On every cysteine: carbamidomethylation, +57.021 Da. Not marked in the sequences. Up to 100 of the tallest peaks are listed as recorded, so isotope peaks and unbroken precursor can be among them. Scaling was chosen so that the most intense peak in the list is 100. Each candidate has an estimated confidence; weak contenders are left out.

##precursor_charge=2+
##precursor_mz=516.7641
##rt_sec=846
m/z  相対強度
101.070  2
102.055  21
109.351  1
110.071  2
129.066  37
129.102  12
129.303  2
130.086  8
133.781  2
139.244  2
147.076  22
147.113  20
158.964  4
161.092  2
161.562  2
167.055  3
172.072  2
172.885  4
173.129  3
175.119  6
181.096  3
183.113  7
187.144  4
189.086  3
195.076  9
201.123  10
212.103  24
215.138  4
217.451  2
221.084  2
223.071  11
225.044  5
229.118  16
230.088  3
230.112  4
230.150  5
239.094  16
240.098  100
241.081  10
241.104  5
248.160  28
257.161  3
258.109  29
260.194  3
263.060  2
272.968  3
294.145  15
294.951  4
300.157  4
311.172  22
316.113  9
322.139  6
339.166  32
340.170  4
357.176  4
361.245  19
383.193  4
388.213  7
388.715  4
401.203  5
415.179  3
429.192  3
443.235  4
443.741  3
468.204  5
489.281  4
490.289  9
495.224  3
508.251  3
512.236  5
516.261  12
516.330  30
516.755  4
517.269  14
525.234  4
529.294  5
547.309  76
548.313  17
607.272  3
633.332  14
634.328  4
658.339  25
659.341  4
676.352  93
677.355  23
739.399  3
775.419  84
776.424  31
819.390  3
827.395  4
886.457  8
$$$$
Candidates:
- EQVEGELTK - confident, 99%
Modifications: none | Calculated monoisotopic mass: 1031.5135 Da | Intensity explained: 68% | Bonds covered: 7 of 8 | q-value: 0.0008 | Residues whose order the peaks leave open: E1-Q2
Peak identities: 240.098 -> b_2-18, 676.352 -> y_6, 775.419 -> y_7, 547.309 -> y_5, 339.166 -> b_3-18, 776.424 -> y_7 13C, 258.109 -> b_2, 248.160 -> y_2, 658.339 -> y_6-18, 677.355 -> y_6 13C, 102.055 -> a_1, 147.113 -> y_1, 361.245 -> y_3, 548.313 -> y_5 13C, 229.118 -> internal VE, 129.102 -> y_1-18, 241.081 -> b_2-17, 201.123 -> internal VE-28, 316.113 -> internal EGE, 490.289 -> y_4, 130.086 -> y_1-17, 886.457 -> y_8-17, 388.213 -> y_7^2, 241.104 -> b_2-18 13C, 230.150 -> y_2-18, 401.203 -> internal GELT, 529.294 -> y_5-18, 215.138 -> internal LT, 659.341 -> y_6-18 13C, 443.235 -> y_8-18^2, 525.234 -> b_5-18, 230.112 -> a_2, 187.144 -> internal LT-28, 340.170 -> b_3-18 13C, 300.157 -> internal GEL, 357.176 -> b_3, 388.715 -> y_7^2 13C, 443.741 -> y_8-18^2 13C, 508.251 -> precursor-17^2, 101.070 -> imm. Q

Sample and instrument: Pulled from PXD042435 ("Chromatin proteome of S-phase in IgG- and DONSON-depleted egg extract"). The analysed material came from Xenopus laevis. Conditions of this sample: material: egg extract replicating chromatin; fraction: band 02. Digestion was done with trypsin. Instrument | Orbitrap Fusion Lumos.